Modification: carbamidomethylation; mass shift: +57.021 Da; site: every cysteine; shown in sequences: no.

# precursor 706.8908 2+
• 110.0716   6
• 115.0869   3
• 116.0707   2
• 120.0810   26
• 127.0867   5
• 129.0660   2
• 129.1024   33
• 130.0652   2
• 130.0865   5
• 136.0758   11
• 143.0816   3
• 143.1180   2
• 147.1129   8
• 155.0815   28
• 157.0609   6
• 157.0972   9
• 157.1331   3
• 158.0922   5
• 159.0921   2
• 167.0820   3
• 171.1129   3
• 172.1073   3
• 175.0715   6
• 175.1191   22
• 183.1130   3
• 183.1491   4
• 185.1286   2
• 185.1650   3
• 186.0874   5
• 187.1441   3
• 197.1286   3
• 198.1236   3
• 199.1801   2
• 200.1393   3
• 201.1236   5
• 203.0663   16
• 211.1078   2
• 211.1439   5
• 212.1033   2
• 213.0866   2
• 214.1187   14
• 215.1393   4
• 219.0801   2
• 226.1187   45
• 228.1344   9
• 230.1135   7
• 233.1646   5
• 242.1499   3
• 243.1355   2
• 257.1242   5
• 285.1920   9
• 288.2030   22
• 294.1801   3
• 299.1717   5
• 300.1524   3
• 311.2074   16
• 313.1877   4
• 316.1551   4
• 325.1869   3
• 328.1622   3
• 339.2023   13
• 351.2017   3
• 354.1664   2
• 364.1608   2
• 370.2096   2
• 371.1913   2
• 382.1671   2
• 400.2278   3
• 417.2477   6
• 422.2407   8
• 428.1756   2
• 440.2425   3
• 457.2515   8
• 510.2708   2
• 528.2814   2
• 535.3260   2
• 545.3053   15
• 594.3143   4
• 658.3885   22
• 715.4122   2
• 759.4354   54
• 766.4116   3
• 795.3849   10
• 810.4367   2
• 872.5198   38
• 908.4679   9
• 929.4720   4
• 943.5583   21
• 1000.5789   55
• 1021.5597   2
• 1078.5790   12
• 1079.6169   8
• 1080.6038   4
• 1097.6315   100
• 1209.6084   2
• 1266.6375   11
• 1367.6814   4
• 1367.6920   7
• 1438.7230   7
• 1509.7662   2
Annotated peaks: 175.1191 = y(1) +R, 288.2030 = y(2) +I, 417.2477 = y(3) +E, 545.3053 = y(4) +Q, 658.3885 = y(5) +L, 759.4354 = y(6) +T, 872.5198 = y(7) +L, 943.5583 = y(8) +A, 1000.5789 = y(9) +G, 1097.6315 = y(10) +P, 203.0663 = b(2) +SD, 158.0922 = y(1)-NH3, 528.2814 = y(4)-NH3, 1079.6169 = y(10)-H2O, 1080.6038 = y(10)-NH3, 175.0715 = a(2), 127.0867 = int PG-CO, 129.0660 = int GA, 155.0815 = int PG, 157.1331 = int AL-CO, 183.1491 = int LP-CO, 185.1286 = int AL, 187.1441 = int LT-CO, 197.1286 = int LT-H2O, 211.1439 = int LP, 215.1393 = int LT, 226.1187 = int PGA, 242.1499 = int LQ, 243.1355 = int EI, 339.2023 = int LPGA, 371.1913 = int LQE
Suggested sequence: SDLPGALTLQEIR, 99%
Mods: none | Precursor error: -0.0 ppm | Matched intensity: 58% | Bonds covered: 11 of 12 | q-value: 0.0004 | Protein match: ADP-ribosylation factor-like protein 2 (LOC118275847, A0A2H1W2R7) | Protein positions: 127-139 | Neutral mass: 1411.767 Da | Order taken from the database: S1-D2

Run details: The study's record names Spodoptera frugiperda and Trichoplusia ni. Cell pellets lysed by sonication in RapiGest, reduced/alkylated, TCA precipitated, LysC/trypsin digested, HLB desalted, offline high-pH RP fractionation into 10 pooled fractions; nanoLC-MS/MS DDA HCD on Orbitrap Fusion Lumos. Recorded for this sample: strain: Sf21; material: cells; extract: tryptic peptides, high pH reversed-phase prefractionated; method: MaxQuant Andromeda peak list, HCD FTMS. Enzyme used for proteolysis: trypsin. Fragments with a clear isotope pattern were recalculated as singly charged ions.